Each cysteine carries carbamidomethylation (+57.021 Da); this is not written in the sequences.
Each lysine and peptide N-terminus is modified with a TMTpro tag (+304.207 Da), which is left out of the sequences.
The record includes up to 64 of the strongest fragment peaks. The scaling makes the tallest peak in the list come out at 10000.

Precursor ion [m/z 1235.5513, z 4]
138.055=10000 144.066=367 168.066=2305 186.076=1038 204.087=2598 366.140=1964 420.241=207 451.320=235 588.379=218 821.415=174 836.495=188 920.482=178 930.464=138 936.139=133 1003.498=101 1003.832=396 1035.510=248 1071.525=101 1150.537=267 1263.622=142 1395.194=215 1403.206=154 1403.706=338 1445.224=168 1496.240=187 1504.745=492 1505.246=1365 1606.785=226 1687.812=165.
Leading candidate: DQCIVDDITYNVNDTFHK carrying about 2134 Da of N-glycan of unsettled composition
P(correct): 90%
Other contenders: nothing close
Measured neutral mass: 4938.176 Da
Interpreted peaks:
138.055 → HexNAc fragment oxonium
144.066 → HexNAc fragment oxonium
168.066 → HexNAc-2H2O oxonium
186.076 → HexNAc-H2O oxonium
204.087 → HexNAc oxonium
366.140 → HexHexNAc oxonium
420.241 → b1
451.320 → y1
588.379 → y2
821.415 → b4
836.495 → y4
920.482 → b5
1003.498 → Y1³⁺
1035.510 → b6
1150.537 → b7
1263.622 → b8
1403.206 → Y0²⁺
1403.706 → Y0²⁺ isotope
1504.745 → Y1²⁺
1505.246 → Y1²⁺ isotope

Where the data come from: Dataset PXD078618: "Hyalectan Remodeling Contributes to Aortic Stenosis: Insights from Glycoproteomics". Sample organism: Homo sapiens. Guanidine HCl extracts of valve leaflets; reduction, alkylation, trypsin/LysC digestion, C18 cleanup, TMTpro 16plex labelling, HILIC-Z glycopeptide enrichment into 16 fractions; nanoLC C18 on Orbitrap Ascend with HCD-alt-EThcD. Recorded for this sample: material: aortic valve leaflet; extract: guanidine HCl extract, glycopeptide enriched (HILIC-Z); multiplexed groups: control valve, noncalcified and calcified regions of diseased valve, pooled reference. For digestion, trypsin was used. Peptides were fragmented with HCD and the spectra were recorded on Orbitrap Ascend.